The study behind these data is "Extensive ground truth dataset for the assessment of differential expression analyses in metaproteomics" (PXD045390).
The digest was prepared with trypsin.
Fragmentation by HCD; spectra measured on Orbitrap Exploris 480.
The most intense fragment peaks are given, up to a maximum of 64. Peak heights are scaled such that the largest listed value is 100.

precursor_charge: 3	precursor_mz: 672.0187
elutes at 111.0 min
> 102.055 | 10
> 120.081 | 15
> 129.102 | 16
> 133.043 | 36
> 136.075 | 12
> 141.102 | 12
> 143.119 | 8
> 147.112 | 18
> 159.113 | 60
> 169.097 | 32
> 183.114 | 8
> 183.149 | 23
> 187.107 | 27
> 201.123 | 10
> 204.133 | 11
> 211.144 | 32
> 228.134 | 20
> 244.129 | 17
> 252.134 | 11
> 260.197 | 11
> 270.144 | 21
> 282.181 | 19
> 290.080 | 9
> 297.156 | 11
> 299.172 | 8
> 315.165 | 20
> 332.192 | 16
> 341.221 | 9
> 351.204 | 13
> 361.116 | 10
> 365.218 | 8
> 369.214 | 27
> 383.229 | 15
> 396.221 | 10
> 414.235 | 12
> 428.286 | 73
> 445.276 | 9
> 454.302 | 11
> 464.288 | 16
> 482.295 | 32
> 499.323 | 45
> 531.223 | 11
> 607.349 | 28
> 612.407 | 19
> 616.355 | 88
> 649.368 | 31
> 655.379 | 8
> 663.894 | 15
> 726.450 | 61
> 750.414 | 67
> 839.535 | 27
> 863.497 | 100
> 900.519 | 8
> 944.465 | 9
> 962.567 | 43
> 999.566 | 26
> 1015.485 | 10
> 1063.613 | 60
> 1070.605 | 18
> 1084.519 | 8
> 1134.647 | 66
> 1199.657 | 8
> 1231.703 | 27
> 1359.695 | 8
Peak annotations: 147.11 = y1 | 260.20 = y2 | 428.29 = y4 | 499.32 = y5 | 612.41 = y6 | 726.45 = y7 | 839.54 = y8 | 999.57 = y9 | 1070.61 = y10 | 1199.66 = y11 | 187.11 = b2 | 244.13 = b3 | 315.17 = b4 | 414.24 = b5 | 655.38 = b8 | 1015.49 = b11 | 129.10 = y1-H2O | 482.30 = y5-NH3 | 169.10 = b2-H2O | 297.16 = b4-H2O | 396.22 = b5-H2O | 159.11 = a2 | 228.13 = int VGA | 299.17 = int NIA | 341.22 = int INI | 361.12 = int C[+57.0215]EA | 102.06 = imm. E | 133.04 = imm. C(cam)
Call: SVGAVAGLC[+57.0215]EAC[+57.0215]INIAPALK [0.99]
Monoisotopic mass: 2013.0387 Da; Intensity explained: 43%; Bond coverage: 15 of 19
Looks chimeric with: IPATVITGFLGAGK (2+, m/z 672.90): 204.13 = y2 | 211.14 = b2 | 282.18 = b3 | 332.19 = y4 | 383.23 = b4 | 445.28 = y5 | 649.37 = y7 | 750.41 = y8 | 863.50 = y9 | 900.52 = b9 | 962.57 = y10 | 1063.61 = y11 | 1134.65 = y12 | 1231.70 = y13